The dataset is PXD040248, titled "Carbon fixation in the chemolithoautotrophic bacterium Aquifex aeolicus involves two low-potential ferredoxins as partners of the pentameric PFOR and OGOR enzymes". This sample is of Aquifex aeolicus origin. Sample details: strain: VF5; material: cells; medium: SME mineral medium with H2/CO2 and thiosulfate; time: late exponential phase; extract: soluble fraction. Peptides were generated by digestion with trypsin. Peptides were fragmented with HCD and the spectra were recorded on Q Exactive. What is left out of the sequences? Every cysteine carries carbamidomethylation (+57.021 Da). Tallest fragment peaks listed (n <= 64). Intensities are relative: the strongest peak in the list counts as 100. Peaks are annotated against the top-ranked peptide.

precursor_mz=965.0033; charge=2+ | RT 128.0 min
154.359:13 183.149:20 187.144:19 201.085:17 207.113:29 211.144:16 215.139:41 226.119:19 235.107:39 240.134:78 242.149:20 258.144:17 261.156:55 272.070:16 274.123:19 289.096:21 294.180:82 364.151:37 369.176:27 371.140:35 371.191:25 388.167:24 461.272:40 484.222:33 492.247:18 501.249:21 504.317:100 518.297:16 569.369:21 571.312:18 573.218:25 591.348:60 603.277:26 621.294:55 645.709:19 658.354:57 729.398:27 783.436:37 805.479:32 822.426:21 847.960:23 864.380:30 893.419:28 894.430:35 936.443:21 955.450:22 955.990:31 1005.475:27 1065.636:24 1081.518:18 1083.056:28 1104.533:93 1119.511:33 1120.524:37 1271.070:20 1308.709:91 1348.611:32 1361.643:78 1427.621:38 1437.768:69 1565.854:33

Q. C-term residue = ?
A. Lysine [K].

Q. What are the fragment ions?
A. y2 +FK (294.180), y4 +PI (504.317), y5 +S (591.348), y7 +TL (805.479), y9 +FI (1065.636), y12 +GAD (1308.709), y13 +E (1437.768), y14 +K (1565.854), y14(2+) (783.436), y15(2+) +E (847.960), b2 +YA (235.107), b3 +E (364.151), b4 +K (492.247), b5 +E (621.294), b8 +GAD (864.380), b5-18 (603.277), a2 (207.113), prec-18(2+) (955.990)

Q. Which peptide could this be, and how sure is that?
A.
1. YAEKEGADFITLSPIFK [firm]

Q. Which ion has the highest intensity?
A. For m/z 504.317, the assignment is y4: the last 4 residues (PIFK), charge 1+.